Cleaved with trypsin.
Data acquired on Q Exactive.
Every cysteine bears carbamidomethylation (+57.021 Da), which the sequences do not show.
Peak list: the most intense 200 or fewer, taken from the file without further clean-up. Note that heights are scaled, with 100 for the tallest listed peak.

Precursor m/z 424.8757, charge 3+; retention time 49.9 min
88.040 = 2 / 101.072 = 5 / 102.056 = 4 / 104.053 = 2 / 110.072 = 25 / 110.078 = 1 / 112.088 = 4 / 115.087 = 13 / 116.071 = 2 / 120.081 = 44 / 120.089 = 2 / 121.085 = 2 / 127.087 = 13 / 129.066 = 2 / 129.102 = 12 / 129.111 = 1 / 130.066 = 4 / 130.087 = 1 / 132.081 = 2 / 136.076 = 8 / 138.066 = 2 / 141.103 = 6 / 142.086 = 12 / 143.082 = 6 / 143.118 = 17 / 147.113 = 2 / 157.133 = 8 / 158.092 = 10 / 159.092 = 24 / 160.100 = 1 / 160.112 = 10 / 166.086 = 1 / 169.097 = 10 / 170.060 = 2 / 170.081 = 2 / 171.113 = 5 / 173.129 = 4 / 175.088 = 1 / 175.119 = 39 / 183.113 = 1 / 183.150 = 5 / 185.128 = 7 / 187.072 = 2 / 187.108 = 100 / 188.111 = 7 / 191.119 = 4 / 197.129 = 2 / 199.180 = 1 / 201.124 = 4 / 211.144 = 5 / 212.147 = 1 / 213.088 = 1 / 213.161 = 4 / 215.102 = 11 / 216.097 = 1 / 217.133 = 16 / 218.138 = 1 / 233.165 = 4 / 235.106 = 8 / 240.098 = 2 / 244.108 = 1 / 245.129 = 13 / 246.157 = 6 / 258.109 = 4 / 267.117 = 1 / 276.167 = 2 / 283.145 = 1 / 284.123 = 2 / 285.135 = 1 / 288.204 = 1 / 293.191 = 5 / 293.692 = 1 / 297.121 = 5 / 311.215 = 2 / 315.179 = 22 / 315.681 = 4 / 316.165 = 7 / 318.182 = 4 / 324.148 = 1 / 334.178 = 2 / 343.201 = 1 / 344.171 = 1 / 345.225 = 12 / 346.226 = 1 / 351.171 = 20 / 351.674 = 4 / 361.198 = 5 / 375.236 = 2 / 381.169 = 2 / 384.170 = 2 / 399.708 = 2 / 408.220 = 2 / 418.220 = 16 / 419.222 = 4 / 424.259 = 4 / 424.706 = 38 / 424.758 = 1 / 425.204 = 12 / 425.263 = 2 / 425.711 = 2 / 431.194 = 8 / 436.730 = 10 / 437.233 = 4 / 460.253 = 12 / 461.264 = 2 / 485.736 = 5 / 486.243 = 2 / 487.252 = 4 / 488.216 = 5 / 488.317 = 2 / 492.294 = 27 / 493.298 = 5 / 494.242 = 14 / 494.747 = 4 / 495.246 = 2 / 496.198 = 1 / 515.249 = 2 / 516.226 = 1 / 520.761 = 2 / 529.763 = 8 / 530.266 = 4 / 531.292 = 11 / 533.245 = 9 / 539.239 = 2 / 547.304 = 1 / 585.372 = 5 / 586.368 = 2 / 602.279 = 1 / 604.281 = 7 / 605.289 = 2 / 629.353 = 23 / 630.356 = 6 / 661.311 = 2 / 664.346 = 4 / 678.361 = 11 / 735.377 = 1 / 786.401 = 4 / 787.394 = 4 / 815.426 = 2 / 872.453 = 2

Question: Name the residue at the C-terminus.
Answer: It is arginine (R).

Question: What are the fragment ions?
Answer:
y1 +R: 175.119
y2 +A: 246.157
y3 +V: 345.225
y4 +F: 492.294
y5 +H: 629.353
y5^2: 315.179
y6 +W: 815.426
y6^2: 408.220
y7 +G: 872.453
y7^2: 436.730
y8^2 +D: 494.242
y9^2 +A: 529.763
b2 +DV: 215.102
y1-NH3: 158.092
y6-NH3^2: 399.708
y8-NH3^2: 485.736
y9-H2O^2: 520.761
a1: 88.040
a2: 187.108
int(VA-CO): 143.118
int(VA): 171.113
int(AD): 187.072
int(GW): 244.108
int(HF): 285.135
int(FVA): 318.182
int(WH): 324.148
int(GWH): 381.169
int(DGWH): 496.198
immonium H: 110.072
immonium R-NH3: 112.088
immonium F: 120.081
immonium W: 159.092
immonium F iso1: 121.085
a2 iso1: 188.111
y5^2 iso1: 315.681
y3 iso1: 346.226
y7^2 iso1: 437.233
y4 iso1: 493.298
y8^2 iso1: 494.747
y8^2 iso2: 495.246
y9^2 iso1: 530.266
y5 iso1: 630.356

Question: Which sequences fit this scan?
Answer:
1) DVADGWHFVAR (0.99)

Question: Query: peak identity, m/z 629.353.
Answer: m/z: 629.353 | Ion: y5 | Description: the last 5 residues (HFVAR), charge 1+